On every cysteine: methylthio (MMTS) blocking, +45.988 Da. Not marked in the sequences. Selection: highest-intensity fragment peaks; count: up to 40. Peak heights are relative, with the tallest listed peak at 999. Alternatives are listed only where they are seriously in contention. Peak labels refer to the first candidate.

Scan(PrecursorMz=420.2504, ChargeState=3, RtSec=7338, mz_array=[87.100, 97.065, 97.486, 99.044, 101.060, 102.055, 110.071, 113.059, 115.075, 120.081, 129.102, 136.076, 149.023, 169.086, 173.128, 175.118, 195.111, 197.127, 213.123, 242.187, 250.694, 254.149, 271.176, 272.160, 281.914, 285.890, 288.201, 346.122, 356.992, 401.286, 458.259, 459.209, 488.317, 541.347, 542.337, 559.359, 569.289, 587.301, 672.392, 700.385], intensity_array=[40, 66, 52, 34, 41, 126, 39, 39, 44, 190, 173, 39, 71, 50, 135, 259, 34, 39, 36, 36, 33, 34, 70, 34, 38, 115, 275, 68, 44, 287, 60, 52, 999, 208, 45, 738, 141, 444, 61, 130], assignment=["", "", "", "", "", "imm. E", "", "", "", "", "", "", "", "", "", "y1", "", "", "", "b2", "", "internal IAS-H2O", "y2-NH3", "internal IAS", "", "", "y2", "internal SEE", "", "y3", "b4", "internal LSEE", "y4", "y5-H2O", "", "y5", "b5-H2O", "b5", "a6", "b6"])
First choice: KLSEEIASLLR (confident, 99%)
Molecular formula: C55H99N15O18; Calculated mass: 1257.7293 Da; Share of listed intensity explained: 74%; Bonds covered: 8 of 10; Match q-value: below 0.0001; Protein's organism: Saccharomyces cerevisiae; Neutral mass: 1257.729 Da; Order not shown by the fragments: K1-L2, S3-E4

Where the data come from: The sample is from Saccharomyces cerevisiae. Recorded for this sample: material: whole cell lysate, affinity pulldown eluate; medium: YPD; time: mid-exponential phase. Protease: trypsin. The peptides were measured on Q Exactive.